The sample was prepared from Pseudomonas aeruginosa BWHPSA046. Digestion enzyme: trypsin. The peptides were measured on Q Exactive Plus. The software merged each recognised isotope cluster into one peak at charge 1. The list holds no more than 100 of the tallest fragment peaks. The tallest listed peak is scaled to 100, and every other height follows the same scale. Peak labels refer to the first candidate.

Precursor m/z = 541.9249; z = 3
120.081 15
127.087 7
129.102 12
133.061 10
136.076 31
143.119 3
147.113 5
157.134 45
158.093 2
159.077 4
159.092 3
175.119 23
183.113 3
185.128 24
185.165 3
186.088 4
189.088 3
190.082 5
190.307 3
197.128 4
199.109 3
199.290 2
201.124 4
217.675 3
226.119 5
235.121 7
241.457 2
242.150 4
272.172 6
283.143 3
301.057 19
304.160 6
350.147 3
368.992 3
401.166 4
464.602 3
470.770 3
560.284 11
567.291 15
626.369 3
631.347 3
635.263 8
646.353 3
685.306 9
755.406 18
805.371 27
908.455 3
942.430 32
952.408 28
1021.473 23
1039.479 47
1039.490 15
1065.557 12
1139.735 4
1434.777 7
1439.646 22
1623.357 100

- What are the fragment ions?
  * 175.119 = y1
* 304.160 = y2
* 635.263 = y5
* 805.371 = y7
* 942.430 = y8
* 1039.479 = y9
* 1439.646 = y13
* 185.128 = b2
* 158.093 = y1-NH3
* 1021.473 = y9-H2O
* 157.134 = a2
* 350.147 = internal-DPH
* 401.166 = internal-ADVD

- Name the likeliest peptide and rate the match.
  ALADVDPHGLSDEER
Confidence in the match: very strong, 99%

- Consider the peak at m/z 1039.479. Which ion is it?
  m/z 1039.479 is due to y9, that is, the last 9 residues (PHGLSDEER), charge 1+.

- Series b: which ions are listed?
  b2.